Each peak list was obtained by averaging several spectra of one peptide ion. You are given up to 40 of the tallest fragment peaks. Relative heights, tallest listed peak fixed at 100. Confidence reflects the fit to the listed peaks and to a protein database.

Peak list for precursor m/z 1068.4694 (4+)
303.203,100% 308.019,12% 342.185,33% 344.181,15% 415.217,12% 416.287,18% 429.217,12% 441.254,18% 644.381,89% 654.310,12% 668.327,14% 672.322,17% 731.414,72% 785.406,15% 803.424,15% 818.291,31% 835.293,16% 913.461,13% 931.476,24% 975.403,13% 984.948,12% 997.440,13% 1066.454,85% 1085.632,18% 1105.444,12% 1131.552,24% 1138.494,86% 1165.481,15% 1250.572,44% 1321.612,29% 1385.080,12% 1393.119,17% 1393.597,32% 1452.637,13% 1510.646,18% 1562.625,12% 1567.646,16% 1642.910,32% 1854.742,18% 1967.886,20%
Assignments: 303.203 y(3), 342.185 internal PMI, 416.287 y(4), 429.217 internal SPMI, 441.254 internal PMIV, 644.381 y(6), 731.414 y(7), 1393.119 y(24)-NH3++
What it could be:
  SIDTSSLQYEN[Deamidated]DDLM[Oxidation]RPDFNNDDYAIAC[Carbamidomethyl]C[Carbamidomethyl]VSPMIVGK: 20%
  SIDTSSLQYENDDLM[Oxidation]RPDFNN[Deamidated]DDYAIAC[Carbamidomethyl]C[Carbamidomethyl]VSPMIVGK: 20%
  SIDTSSLQYENDDLM[Oxidation]RPDFN[Deamidated]NDDYAIAC[Carbamidomethyl]C[Carbamidomethyl]VSPMIVGK: 20%
Same sequence; the site is what is uncertain.

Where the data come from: Sample organism: Escherichia coli. Fragmentation | HCD.